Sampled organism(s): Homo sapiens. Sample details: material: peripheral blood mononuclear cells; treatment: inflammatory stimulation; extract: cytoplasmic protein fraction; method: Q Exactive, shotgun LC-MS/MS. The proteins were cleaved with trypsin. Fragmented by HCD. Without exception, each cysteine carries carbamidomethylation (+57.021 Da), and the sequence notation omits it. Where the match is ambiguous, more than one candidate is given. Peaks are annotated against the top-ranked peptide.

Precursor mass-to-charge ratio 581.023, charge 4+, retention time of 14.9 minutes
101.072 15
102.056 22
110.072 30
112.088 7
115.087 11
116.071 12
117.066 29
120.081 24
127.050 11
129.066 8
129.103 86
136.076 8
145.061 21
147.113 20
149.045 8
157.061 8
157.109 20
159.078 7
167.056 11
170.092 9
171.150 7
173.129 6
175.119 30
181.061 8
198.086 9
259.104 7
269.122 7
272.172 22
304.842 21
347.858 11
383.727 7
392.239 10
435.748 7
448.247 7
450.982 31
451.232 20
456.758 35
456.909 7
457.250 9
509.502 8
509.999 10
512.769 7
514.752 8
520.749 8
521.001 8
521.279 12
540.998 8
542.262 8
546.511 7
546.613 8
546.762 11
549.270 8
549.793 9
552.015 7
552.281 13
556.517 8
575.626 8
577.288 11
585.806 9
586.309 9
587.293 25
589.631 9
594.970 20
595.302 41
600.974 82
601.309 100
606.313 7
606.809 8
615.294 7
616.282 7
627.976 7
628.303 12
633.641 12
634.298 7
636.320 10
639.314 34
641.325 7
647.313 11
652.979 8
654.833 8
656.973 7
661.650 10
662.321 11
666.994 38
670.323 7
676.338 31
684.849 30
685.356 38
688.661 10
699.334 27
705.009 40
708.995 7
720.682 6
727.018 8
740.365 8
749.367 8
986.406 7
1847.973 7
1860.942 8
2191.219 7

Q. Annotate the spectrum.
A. immonium Q (101.07); immonium E (102.06); immonium R-NH3 (112.09); a2+ (117.07); immonium F (120.08); b2-H2O+ (127.05); b2+ (145.06); y1-H2O+ (157.11); y1+ (175.12); b3+ (259.10); y2+ (272.17); y7+++ (304.84); y8+++ (347.86); y6-NH3++ (383.73); y6++ (392.24); y7-NH3++ (448.25); y7++ (456.76); y11+++ (456.91); y8-NH3++ (512.77); y8++ (521.28); y9-NH3++ (577.29); y9++ (585.81); y9++ 13C (586.31); y14+++ (600.97); y14+++ 13C (601.31); y10++ (636.32); y15+++ (639.31); y11-NH3++ (676.34); y11++ (684.85); y11++ 13C (685.36); y12-H2O++ (740.37); y12++ (749.37)

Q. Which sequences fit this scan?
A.
  GSNM[+15.9949]DFREPTEEERAQRPR (99%)

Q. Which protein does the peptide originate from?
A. Eukaryotic translation initiation factor 4H (EIF4H, Q15056), residues 192 to 210.

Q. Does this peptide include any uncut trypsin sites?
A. 2 found, after R7 and R14.

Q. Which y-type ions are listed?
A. y1, y2, y6, y7, y8, y9, y10, y11, y12, y14 and y15.